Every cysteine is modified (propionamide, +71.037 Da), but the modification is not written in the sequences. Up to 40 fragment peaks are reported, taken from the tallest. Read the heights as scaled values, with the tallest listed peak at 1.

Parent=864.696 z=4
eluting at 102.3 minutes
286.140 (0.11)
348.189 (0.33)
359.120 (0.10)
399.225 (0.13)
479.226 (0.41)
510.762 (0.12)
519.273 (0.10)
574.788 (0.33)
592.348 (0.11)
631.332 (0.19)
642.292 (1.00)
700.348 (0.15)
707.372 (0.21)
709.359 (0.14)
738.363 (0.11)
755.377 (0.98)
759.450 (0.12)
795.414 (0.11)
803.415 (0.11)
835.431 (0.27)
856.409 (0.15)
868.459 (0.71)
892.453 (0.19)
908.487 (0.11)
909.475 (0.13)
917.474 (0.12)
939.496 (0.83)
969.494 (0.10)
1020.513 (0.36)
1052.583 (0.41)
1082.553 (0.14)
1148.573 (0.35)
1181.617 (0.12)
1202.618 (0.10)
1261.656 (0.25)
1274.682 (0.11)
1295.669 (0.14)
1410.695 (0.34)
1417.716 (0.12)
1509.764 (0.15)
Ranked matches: {"IVHELDQGQQLSSIGVELVDNELAILYMNSK": "confident, 99%"}
Monoisotopic mass: 3454.7654 Da | Matched intensity: 87% | Backbone bonds with an ion: 20 of 30 | Protein match: Transcription elongation factor SPT6 (SUPT6H, Q7KZ85) | Taxon: Homo sapiens | Residues the ladder does not order: I1-L5, S12-G15, V16-E17, N29-K31
Peak identities:
- internal GVE, 286.140
- y3, 348.189
- internal DNE, 359.120
- internal IGVE, 399.225
- y4, 479.226
- b9^2, 510.762
- b10^2, 574.788
- b5, 592.348
- b11^2, 631.332
- y5, 642.292
- b6, 707.372
- b13-18^2, 709.359
- y6, 755.377
- b15^2, 803.415
- b7, 835.431
- y7, 868.459
- b8, 892.453
- b17^2, 917.474
- y8, 939.496
- b9, 1020.513
- y9, 1052.583
- b10, 1148.573
- y10, 1181.617
- b22^2, 1202.618
- b11, 1261.656
- y11, 1295.669
- y12, 1410.695
- b13-18, 1417.716
- y13, 1509.764

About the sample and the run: Taxon: Homo sapiens. Conditions of this sample: material: anti-Flag immunoprecipitate from whole-cell lysate; extract: Flag affinity pull-down, SDS-PAGE gel bands. The peptides result from digestion with trypsin. How were the spectra acquired? On Q Exactive HF, using HCD.